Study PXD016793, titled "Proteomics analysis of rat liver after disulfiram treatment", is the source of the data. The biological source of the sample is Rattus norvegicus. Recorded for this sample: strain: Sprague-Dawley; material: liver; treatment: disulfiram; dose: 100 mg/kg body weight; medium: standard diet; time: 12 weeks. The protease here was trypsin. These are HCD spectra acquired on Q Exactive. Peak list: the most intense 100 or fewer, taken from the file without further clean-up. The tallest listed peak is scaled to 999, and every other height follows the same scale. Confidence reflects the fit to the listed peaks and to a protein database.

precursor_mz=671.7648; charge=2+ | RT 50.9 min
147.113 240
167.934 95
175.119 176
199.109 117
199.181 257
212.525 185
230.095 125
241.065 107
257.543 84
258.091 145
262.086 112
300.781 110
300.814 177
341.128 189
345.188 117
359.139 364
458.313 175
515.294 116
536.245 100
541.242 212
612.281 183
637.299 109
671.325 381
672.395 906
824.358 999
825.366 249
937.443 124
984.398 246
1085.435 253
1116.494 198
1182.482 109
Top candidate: C[Carbamidomethyl]PTC[Carbamidomethyl]PDAC[Carbamidomethyl]SFK
Estimated probability: 0.99
Elemental formula: C54H83N15O19S3 | Matched intensity: 51% | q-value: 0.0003 | Organism: Rattus norvegicus
Ion assignments: y1+ +K at 147.113; y4+ +C[Carbamidomethyl]SF at 541.242; y5+ +A at 612.281; y7+ +PD at 824.358; y8+ +C[Carbamidomethyl] at 984.398; y9+ +T at 1085.435; y10+ +P at 1182.482; b2+ +C[Carbamidomethyl]P at 258.091; b3+ +T at 359.139; b3-H2O+ at 341.128; a2+ at 230.095; int PT at 199.109; int TC[Carbamidomethyl] at 262.086; y7+ isotope at 825.366